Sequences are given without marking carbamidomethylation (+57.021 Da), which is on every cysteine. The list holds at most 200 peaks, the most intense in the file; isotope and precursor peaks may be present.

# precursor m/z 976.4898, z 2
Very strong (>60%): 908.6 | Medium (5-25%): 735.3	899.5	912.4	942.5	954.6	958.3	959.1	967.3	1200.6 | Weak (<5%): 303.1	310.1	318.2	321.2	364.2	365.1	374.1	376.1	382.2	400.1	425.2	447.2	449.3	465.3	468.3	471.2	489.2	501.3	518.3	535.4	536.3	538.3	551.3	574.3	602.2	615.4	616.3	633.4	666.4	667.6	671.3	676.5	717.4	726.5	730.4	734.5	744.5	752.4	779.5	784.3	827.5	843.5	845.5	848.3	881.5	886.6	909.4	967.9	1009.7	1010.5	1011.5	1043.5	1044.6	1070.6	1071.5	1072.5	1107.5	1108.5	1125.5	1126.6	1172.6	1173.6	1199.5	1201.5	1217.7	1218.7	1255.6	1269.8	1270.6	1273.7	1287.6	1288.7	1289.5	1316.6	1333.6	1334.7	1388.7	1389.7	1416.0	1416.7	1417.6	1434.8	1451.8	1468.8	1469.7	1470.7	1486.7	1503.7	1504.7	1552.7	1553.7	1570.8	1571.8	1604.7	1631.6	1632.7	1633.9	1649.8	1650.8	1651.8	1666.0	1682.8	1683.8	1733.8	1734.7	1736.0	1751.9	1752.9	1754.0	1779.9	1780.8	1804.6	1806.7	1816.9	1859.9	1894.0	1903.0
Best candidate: SYLTPVR(+10)DEESESQR(+10)K(+8)
ID confidence: firm
Formula: C62[13C]18H130N14[15N]10O31 | Precursor error: +0.5 ppm | Share of listed intensity explained: 25% | Backbone bonds with an ion: 5 of 15 | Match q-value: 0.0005 | From protein: Protein phosphatase 1 regulatory subunit 12A (PPP1R12A, O14974) | Position in protein: 668-683 | Species: Homo sapiens | Measured neutral mass: 1950.965 Da | Residues whose order the peaks leave open: S1-D8, S11-E12, S13-R15
Assigned peaks:
ion	m/z
y4	536.3
y6-17 or y12-18(2+)	735.3
y6	752.4
y7	881.5
b15(2+)	899.5
b8	942.5
y8	1010.5
y8 iso1	1011.5
b9	1071.5
b9 iso1	1072.5
b10	1200.6
b10 iso1	1201.5
b12	1416.7
b12 iso1	1417.6
y12-18	1469.7

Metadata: The specimen is from Homo sapiens. Experimental condition: strain: 293T; material: cell lysate; extract: streptavidin affinity purification. Digestion of the proteins employed trypsin. Tandem mass spectra were obtained on LTQ Orbitrap Velos. Fragment tolerance: 0.5 m/z.